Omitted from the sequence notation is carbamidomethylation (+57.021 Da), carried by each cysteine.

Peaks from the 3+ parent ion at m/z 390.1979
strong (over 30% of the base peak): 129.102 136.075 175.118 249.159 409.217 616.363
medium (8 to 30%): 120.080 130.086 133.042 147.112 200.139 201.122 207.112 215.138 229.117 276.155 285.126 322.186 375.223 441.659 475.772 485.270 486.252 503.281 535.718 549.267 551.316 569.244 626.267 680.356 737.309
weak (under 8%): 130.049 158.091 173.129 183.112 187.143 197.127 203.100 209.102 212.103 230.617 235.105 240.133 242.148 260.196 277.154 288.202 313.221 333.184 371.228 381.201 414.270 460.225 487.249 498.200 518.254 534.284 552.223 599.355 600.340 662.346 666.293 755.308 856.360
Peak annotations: 175.118 = y1, 322.186 = y2, 409.217 = y3, 569.244 = y4, 285.126 = y4²⁺, 626.267 = y5, 755.308 = y6, 856.360 = y7, 549.267 = y9²⁺, 200.139 = b2, 313.221 = b3, 414.270 = b4, 600.340 = b6, 158.091 = y1-NH3, 552.223 = y4-NH3, 737.309 = y6-H2O, 183.112 = b2-NH3, 120.080 = imm F, 133.042 = imm C(cam)
Possible sequences:
* AKLTEGCSFR [99%]
Calculated mass: 1167.5706 Da | Matched intensity: 35% | Bonds covered: 9 of 9 | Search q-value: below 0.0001 | Protein: Small ribosomal subunit protein eS27 (rps-27, Q9TXP0) | Protein positions: 71-80 | Species: Caenorhabditis elegans | Precursor neutral mass: 1167.572 Da | Stretches of unproven order: none

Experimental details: Sample: Caenorhabditis elegans. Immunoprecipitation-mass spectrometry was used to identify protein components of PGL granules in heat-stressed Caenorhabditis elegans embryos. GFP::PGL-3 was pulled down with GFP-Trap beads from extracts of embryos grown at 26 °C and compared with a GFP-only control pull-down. The sample: material: embryos; treatment: heat stress (26 °C); extract: GFP-Trap immunoprecipitation. Digestion enzyme: trypsin. Precursors were fragmented using HCD; instrument: Orbitrap Exploris 480.